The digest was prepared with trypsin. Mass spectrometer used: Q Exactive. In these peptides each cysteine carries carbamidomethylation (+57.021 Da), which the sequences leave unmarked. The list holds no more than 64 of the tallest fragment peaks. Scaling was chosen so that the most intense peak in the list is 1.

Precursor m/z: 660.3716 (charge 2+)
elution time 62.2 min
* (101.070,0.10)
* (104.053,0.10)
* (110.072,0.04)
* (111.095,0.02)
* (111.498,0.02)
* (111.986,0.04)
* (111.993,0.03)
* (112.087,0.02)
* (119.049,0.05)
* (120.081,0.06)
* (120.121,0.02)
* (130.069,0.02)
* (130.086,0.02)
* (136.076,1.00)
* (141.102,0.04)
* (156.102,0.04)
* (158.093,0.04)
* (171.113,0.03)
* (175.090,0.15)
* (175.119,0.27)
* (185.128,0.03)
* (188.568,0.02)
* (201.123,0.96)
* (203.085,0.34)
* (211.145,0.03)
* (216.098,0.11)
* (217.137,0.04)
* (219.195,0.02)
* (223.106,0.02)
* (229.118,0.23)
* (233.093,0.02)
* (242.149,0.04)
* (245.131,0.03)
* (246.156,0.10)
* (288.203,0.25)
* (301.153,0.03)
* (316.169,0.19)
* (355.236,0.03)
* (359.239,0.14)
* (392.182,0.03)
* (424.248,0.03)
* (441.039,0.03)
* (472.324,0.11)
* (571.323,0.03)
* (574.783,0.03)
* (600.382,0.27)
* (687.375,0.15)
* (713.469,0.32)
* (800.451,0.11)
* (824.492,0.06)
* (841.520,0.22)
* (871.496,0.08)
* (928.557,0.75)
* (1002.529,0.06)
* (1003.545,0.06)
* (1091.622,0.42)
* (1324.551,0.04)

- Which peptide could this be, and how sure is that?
  DIYSQIQILAR, 0.99

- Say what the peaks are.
  175.119 y1, 246.156 y2, 359.239 y3, 472.324 y4, 600.382 y5, 713.469 y6, 841.520 y7, 928.557 y8, 1091.622 y9, 229.118 b2, 392.182 b3, 158.093 y1-NH3, 824.492 y7-NH3, 201.123 a2, 185.128 int. LA, 216.098 int. SQ, 242.149 int. QI, 355.236 int. IQI, 101.070 imm. Q, 112.087 imm. R-NH3, 136.076 imm. Y

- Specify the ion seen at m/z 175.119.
  That's y1 at m/z 175.119, in other words the last residue (R), charge 1+.

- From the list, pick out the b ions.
  b2 and b3.